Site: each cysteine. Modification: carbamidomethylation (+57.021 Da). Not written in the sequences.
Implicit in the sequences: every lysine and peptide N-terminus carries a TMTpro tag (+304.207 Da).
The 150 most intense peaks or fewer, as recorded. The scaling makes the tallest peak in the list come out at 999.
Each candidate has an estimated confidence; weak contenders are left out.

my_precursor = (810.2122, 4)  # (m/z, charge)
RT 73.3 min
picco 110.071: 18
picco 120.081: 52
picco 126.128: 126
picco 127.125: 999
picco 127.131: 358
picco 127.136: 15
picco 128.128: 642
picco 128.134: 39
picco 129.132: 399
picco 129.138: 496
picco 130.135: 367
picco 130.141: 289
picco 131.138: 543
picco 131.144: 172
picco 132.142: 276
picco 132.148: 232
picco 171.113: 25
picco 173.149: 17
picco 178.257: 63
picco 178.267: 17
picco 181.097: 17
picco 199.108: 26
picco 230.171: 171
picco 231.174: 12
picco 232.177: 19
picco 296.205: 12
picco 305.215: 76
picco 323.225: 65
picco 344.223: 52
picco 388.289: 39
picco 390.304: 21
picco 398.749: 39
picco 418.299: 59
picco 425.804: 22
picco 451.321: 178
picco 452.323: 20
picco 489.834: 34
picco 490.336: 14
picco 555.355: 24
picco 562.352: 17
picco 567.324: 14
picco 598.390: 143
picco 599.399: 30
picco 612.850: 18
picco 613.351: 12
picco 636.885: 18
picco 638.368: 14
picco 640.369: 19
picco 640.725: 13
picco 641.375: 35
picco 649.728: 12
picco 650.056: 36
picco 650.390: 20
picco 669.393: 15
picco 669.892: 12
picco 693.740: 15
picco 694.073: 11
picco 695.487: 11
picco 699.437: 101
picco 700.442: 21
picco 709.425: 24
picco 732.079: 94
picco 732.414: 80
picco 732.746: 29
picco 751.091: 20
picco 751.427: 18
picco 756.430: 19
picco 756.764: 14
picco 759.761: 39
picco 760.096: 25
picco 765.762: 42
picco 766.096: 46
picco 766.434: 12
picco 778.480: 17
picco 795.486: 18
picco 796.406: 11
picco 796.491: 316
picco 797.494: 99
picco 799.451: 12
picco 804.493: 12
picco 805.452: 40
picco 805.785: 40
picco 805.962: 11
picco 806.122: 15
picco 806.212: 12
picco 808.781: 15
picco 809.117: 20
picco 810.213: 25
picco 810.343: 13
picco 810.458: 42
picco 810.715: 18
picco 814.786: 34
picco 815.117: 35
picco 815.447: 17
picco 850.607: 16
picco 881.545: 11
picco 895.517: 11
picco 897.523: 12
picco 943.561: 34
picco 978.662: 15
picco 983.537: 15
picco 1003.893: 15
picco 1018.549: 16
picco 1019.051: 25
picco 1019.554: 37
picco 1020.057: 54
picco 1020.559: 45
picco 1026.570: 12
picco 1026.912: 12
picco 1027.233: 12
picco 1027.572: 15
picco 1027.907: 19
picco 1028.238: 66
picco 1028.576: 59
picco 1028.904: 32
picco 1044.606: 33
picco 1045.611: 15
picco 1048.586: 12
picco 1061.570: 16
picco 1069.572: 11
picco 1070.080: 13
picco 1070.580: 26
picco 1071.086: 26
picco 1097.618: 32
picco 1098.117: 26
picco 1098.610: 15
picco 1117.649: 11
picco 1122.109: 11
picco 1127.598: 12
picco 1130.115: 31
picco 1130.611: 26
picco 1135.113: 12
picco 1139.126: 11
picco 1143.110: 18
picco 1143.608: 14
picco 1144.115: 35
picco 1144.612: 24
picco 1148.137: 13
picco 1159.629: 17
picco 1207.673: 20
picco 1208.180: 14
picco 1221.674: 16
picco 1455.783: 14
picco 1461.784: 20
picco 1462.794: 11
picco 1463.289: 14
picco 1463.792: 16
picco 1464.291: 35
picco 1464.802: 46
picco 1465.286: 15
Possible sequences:
* LKQMYGKGEMDTFPTFK, probability 99%
Precursor error: +3.5 ppm
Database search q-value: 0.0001
Protein: ATP synthase peripheral stalk subunit F6, mitochondrial (Atp5pf, P97450)
Residues: 78-94
Species: Mus musculus
Residues the ladder does not order: G6-K7, G8-E9
Annotation:
120.081  immonium F
126.128  reporter
127.125  reporter
127.131  reporter
127.136  reporter
128.128  reporter
128.134  reporter
129.132  reporter
129.138  reporter
130.135  reporter
130.141  reporter
131.138  reporter
131.144  reporter
132.142  reporter
132.148  reporter
171.113  int. PT-CO
181.097  int. PT-H2O
199.108  int. PT
305.215  intact tag
390.304  a1+
398.749  y4++
418.299  b1+
425.804  b2++
451.321  y1+
452.323  y1+ isotope
489.834  b3++
490.336  b3++ isotope
555.355  b4++
598.390  y2+
599.399  y2+ isotope
636.885  b5++
650.056  b9+++
650.390  b9+++ isotope
693.740  b10+++
694.073  b10+++ isotope
699.437  y3+
700.442  y3+ isotope
732.079  b11+++
732.414  b11+++ isotope
732.746  b11+++ 2nd isotope
765.762  b12+++
766.096  b12+++ isotope
766.434  b12+++ 2nd isotope
778.480  y4-H2O+
796.491  y4+
797.494  y4+ isotope
810.213  p++++
810.458  p++++ isotope
810.715  p++++ 2nd isotope
814.786  b13+++
815.117  b13+++ isotope
815.447  b13+++ 2nd isotope
850.607  b2+
881.545  b7++
943.561  y5+
978.662  b3+
983.537  y12++
1044.606  y6+
1045.611  y6+ isotope
1097.618  b11++
1098.117  b11++ isotope
1098.610  b11++ 2nd isotope
1139.126  b12-H2O++
1148.137  b12++
1159.629  y7+
1221.674  b13++

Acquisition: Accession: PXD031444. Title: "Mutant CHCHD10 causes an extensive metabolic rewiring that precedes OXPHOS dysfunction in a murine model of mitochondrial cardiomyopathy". Species: Mus musculus. Peptides were generated by digestion with trypsin. Which instrument and fragmentation? Orbitrap Fusion Lumos and HCD.